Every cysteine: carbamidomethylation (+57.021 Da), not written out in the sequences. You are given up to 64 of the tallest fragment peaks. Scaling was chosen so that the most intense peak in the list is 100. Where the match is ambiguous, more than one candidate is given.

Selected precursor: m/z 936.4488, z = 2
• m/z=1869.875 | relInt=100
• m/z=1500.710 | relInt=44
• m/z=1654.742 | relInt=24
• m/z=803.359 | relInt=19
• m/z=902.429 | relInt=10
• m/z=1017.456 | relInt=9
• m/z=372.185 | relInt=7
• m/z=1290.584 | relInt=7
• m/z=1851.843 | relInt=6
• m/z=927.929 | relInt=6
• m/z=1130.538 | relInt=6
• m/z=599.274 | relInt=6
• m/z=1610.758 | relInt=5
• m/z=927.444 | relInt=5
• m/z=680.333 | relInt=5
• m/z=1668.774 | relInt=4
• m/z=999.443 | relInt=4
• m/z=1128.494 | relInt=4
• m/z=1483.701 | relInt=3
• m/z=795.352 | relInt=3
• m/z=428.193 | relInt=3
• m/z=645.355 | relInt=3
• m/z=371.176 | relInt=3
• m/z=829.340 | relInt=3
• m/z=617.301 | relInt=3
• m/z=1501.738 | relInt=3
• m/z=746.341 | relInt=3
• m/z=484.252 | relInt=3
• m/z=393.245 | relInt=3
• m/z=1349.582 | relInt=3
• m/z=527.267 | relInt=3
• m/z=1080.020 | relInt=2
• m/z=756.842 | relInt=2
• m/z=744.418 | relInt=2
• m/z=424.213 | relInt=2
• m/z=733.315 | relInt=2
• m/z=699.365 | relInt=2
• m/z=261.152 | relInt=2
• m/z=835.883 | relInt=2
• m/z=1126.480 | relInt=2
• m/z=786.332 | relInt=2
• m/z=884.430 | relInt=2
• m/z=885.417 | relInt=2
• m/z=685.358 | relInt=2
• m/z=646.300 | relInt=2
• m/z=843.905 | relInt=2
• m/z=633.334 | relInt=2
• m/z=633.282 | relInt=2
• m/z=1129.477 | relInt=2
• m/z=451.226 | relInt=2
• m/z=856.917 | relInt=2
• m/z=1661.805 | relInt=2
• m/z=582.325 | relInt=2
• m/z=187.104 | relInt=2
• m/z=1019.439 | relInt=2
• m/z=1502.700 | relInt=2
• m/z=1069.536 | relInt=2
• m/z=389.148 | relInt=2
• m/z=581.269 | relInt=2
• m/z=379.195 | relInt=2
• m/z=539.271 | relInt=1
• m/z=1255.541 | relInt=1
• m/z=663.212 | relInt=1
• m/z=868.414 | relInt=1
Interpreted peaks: y3 at 261.152 | int(PLC) at 371.176 | b4 at 372.185 | int(CLD) at 389.148 | b5-H2O at 451.226 | b6 at 582.325 | y6 at 617.301 | y7 at 746.341 | y8-NH3 at 786.332 | y8 at 803.359 | y9-H2O at 884.430 | y9-NH3 at 885.417 | y9 at 902.429 | prec-H2O²⁺ at 927.444 | prec-NH3²⁺ at 927.929 | y10-H2O at 999.443 | y10 at 1017.456 | b10 at 1069.536 | y11 at 1130.538 | y12 at 1290.584 | b14 at 1483.701 | y14 at 1500.710 | y15-H2O at 1610.758 | b16 at 1668.774
Leading candidate: SVGQPLCLDVGENNQGGK
Conf.: 0.99
Modifications: only the fixed ones; Theoretical neutral mass: 1870.8843 Da; Bond coverage: 11 of 17; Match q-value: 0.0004; Taxon: Mus musculus; Precursor neutral mass: 1870.883 Da; Residues whose order the peaks leave open: S1-Q4, P5-L6, G17-K18

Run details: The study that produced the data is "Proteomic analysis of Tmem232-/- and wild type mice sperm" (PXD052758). Sample species: Mus musculus. The sample: material: sperm from caudal epididymis; time: 8 weeks old; multiplexed genotypes: Tmem232 knockout and wild type. Peptides were generated by digestion with trypsin. Note that the instrument was timsTOF Pro. Note that fragments of known charge are reported as if singly charged.